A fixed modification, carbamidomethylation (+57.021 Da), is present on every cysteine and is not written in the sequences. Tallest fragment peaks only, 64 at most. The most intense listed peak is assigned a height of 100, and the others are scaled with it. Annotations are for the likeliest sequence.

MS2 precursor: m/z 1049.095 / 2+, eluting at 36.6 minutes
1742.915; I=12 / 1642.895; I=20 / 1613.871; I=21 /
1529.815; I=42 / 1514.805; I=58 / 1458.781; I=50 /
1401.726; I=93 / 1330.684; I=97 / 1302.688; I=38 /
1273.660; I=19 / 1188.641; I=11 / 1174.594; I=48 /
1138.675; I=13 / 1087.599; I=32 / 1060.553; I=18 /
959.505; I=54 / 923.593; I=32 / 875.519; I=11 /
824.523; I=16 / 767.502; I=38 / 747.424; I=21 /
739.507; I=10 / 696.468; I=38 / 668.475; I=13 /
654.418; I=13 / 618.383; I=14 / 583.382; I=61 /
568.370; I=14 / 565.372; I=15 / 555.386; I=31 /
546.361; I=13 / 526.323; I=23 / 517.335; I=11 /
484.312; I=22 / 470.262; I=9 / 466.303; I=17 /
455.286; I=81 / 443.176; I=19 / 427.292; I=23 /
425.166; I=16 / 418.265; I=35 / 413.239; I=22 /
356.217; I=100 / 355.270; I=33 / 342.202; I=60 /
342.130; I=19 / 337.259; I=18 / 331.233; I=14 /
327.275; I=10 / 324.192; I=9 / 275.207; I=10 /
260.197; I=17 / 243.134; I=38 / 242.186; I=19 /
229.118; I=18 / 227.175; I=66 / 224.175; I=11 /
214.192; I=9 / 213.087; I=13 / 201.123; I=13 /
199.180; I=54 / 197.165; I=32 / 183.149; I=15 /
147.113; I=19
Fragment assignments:
y1 147.113
y2 275.207
y5 546.361
y8 875.519
y10 1087.599
y11 1188.641
y12 1302.688
y14 1458.781
y15 1529.815
y16 1642.895
b2 227.175
b3 356.217
b4 455.286
b5 568.370
a2 199.180
a4 427.292
internal IEV-H2O 324.192
internal PDE 342.130
internal IEV 342.202
internal EVIA 413.239
internal TPDE 443.176
Best candidate: LIEVIAGVNTPDETVSAIKK (confidence 0.99)
Modifications: none
Explained intensity: 39%
Backbone bonds with an ion: 12 of 19
Order not fixed by the main ion series: G7-V8, P11-D12, E13-V15, S16-I18

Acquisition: The sample was obtained from Roseburia intestinalis L1-82. Conditions of this sample: strain: L1-82; genome: PRJNA30005; medium: YCFA with 0.5% glucose; time: mid-exponential phase. Protein digestion was performed with trypsin. Spectra were acquired by HCD fragmentation; the instrument was Q Exactive.